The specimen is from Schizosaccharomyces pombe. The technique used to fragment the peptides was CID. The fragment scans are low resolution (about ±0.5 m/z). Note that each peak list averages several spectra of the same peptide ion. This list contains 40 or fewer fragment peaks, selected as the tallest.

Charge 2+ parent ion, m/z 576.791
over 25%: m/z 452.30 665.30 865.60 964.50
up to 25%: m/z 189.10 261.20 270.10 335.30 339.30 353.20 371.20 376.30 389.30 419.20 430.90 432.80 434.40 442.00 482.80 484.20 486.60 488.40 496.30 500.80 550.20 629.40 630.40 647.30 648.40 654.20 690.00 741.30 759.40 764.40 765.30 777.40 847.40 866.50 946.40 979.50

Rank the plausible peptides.
STVTVTTSDNK (prob. 0.99)

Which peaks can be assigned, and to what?
261.20 [y(2)]; 376.30 [y(3)]; 665.30 [y(6)]; 764.40 [y(7)]; 865.60 [y(8)]; 964.50 [y(9)]; 482.80 [y(9)++]; 189.10 [b(2)]; 389.30 [b(4)]; 488.40 [b(5)]; 777.40 [b(8)]; 647.30 [y(6)-H2O]; 648.40 [y(6)-NH3]; 847.40 [y(8)-H2O]; 946.40 [y(9)-H2O]; 270.10 [b(3)-H2O]; 371.20 [b(4)-H2O]; 759.40 [b(8)-H2O]; 765.30 [y(7) isotope]; 866.50 [y(8) isotope]

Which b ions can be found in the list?
b2, b4, b5 and b8.

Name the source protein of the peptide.
Homoaconitase, mitochondrial (lys2, Q9UT74), residues 677 to 687.